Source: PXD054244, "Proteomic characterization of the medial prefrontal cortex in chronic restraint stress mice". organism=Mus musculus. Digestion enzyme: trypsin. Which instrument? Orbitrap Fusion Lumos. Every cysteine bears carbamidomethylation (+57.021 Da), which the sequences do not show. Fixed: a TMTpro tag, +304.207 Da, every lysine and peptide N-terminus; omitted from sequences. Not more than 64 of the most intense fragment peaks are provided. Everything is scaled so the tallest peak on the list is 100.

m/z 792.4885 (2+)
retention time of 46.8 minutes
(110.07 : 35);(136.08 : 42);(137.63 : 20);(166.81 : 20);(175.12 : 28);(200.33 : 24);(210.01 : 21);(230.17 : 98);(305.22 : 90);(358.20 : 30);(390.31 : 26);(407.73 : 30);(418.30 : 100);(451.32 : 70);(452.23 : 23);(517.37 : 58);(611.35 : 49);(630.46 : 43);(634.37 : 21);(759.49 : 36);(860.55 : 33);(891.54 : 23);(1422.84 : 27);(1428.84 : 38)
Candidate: LVLETLCK, probability 0.99
Modifications: only the fixed ones
Calculated mass: 1582.9613 Da
Precursor error: +0.7 ppm
Protein match: AT-rich interactive domain-containing protein 1B (Arid1b, E9Q4N7)
Residues: 2138-2145
Species: Mus musculus
Residues whose order the peaks leave open: none
Explained peaks: 451.32 y1+, 611.35 y2+, 418.30 b1+, 517.37 b2+, 630.46 b3+, 759.49 b4+, 860.55 b5+, 390.31 a1+, 305.22 tag ion